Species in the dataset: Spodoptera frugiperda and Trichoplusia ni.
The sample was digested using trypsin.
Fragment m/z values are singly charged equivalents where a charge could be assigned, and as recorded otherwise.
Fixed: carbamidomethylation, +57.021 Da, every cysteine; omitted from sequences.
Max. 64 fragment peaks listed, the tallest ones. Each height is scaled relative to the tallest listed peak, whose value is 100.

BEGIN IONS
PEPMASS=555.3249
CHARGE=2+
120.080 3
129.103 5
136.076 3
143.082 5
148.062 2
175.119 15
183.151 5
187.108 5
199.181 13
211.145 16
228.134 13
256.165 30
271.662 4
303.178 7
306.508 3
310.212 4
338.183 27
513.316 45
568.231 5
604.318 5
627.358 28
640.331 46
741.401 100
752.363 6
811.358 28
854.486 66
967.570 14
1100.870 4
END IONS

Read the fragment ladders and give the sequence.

The precursor's neutral mass is 1108.635 Da, given m/z 555.3249 and charge 2+.

From a start of water plus a proton (19.018), the y ions read from the C-terminal end:
y1 175.119: +156.101 = R
y2 303.178: +128.059 = Q
y4 513.316: +210.138 = maybe L/I + P; order not shown
y5 627.358: +114.042 = N
y6 741.401: +114.043 = N
y7 854.486: +113.085 = L/I
y8 967.570: +113.084 = L/I
MH+ - last y ion: 142.07 = perhaps A + A

b fragments, read from the N-terminus, starting with one proton (1.007):
b2 143.082: +142.075 = perhaps A + A
b3 256.165: +113.083 = L/I

These steps get as far as {142.075}LLNN{210.138}QR, leaving the gaps open. L = Leu or Ile.

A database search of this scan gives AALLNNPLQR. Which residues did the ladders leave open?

AA accounts for the 142.075 gap (calc. 142.074).
PL accounts for the 210.138 gap (calc. 210.137).
Whole peptide: calculated 1108.635 Da, measured 1108.635.

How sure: very strong
Fragment matches: 143.082 -> b2; 175.119 -> y1; 183.151 -> int PL-CO; 211.145 -> int PL; 228.134 -> int LN; 256.165 -> b3; 303.178 -> y2; 513.316 -> y4; 627.358 -> y5; 741.401 -> y6; 854.486 -> y7; 967.570 -> y8